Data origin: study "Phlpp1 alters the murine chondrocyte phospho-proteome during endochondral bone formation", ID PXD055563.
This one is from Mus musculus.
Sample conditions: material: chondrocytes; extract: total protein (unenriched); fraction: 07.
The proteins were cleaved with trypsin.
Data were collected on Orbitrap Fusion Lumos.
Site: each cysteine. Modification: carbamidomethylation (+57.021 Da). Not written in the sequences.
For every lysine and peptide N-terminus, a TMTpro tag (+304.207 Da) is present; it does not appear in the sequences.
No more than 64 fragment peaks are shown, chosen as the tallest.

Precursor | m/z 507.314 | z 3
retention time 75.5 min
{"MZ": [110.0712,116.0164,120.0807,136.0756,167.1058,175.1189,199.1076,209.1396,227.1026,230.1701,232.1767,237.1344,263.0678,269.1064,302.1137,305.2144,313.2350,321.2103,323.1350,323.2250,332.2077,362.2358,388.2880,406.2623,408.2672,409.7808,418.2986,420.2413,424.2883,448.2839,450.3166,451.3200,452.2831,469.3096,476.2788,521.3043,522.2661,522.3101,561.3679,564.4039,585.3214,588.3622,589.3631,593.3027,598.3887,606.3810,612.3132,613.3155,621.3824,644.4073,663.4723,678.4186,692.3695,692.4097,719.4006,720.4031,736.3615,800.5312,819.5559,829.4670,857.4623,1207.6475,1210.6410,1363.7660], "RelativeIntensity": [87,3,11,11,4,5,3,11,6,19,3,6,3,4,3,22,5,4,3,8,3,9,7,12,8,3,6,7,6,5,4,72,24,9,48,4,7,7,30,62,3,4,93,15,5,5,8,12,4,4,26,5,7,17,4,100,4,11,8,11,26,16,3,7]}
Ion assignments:
ion	m/z
imm(H)	110.07
internal-HV-CO	209.14
internal-HV	237.13
internal-MH	269.11
tag ion	305.21
b1	362.24
a2	448.28
y1	451.32
b2	476.28
a3	561.37
y2	564.40
b3	589.36
y3	663.47
a4	692.41
b4	720.40
y4	800.53
a5	829.47
b5	857.46
Rank 1: GNLMHVLK (0.99)
Elemental formula: C56[13C]14H120N14[15N]4O16S | Calculated mass: 1518.9201 Da | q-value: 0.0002 | Precursor neutral mass: 1518.920 Da | Order taken from the database: none